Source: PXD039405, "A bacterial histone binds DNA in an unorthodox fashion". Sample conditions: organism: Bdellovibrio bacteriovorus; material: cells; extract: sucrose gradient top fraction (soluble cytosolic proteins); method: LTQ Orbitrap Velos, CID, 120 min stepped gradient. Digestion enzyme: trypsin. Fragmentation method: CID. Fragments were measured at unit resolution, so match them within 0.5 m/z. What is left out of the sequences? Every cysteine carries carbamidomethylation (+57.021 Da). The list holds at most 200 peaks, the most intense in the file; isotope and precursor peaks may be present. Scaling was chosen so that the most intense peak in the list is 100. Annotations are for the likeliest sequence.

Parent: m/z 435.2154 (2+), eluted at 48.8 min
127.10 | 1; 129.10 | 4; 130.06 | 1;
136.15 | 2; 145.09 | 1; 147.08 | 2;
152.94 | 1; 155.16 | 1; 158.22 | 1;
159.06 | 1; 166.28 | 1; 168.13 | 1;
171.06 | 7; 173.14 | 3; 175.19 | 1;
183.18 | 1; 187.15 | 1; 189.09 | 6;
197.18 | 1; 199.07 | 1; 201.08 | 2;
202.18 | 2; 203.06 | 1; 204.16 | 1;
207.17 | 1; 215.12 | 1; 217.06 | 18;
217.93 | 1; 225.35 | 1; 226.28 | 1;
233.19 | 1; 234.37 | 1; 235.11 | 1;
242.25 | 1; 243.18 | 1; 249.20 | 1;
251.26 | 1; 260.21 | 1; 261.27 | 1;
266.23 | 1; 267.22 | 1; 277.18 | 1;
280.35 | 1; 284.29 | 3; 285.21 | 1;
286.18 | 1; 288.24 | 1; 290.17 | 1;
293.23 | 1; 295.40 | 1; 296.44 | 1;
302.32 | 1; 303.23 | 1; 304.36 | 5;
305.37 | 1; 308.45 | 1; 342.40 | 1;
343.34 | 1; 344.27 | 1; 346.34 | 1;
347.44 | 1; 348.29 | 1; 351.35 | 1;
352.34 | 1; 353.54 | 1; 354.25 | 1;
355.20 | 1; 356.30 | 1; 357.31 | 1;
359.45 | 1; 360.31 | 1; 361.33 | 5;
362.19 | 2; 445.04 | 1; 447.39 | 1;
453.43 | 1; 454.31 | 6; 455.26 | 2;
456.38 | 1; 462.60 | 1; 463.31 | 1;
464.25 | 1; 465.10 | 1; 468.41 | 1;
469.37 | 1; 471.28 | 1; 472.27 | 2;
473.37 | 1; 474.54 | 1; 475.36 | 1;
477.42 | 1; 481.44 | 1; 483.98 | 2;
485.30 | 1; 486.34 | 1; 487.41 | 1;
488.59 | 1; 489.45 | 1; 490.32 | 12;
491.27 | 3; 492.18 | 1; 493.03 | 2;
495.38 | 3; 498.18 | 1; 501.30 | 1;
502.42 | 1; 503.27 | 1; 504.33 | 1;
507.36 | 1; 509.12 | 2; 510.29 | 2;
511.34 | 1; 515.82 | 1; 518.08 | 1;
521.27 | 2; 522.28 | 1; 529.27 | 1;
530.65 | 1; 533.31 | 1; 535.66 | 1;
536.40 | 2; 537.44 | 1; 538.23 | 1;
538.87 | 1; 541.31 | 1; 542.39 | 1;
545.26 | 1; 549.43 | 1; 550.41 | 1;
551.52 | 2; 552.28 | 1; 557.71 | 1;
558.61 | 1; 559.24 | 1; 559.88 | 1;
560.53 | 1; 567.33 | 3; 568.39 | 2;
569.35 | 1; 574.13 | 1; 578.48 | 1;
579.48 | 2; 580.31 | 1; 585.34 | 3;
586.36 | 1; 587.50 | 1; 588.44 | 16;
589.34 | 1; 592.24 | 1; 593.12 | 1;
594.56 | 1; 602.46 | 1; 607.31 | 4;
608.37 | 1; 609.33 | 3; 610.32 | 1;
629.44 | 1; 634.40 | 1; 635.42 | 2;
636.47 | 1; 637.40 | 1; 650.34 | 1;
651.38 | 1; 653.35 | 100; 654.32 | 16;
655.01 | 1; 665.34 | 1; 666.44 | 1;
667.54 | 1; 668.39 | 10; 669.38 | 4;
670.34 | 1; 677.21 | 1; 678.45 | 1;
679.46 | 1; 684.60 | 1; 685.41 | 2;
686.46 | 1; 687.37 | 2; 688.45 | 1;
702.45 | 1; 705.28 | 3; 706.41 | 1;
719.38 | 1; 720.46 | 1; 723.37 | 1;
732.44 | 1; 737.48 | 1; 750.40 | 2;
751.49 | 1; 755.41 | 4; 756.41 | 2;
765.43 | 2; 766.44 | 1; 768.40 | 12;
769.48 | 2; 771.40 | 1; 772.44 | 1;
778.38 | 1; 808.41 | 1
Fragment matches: y1 (147.08), y3 (361.33), y4 (490.32), y5 (653.35), y6 (768.40), b2 (217.06), b4 (509.12), y1-H2O (129.10), y4-H2O (472.27), y6-H2O (750.40), b6-H2O (705.28), a2 (189.09), y4-H2O iso1 (473.37), y5 iso1 (654.32), b6-H2O iso1 (706.41), y6-H2O iso1 (751.49), y6 iso1 (769.48)
Peptide candidates:
1. TDYETLK [confident]
Modifications: none | Molecular formula: C38H60N8O15 | Theoretical neutral mass: 868.4178 Da | Error: -1.8 ppm | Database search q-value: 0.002 | From protein: Methyltransferase (B9G79_15210, A0A1Z3NBG3) | Species: Bdellovibrio bacteriovorus | Order taken from the database: T5-L6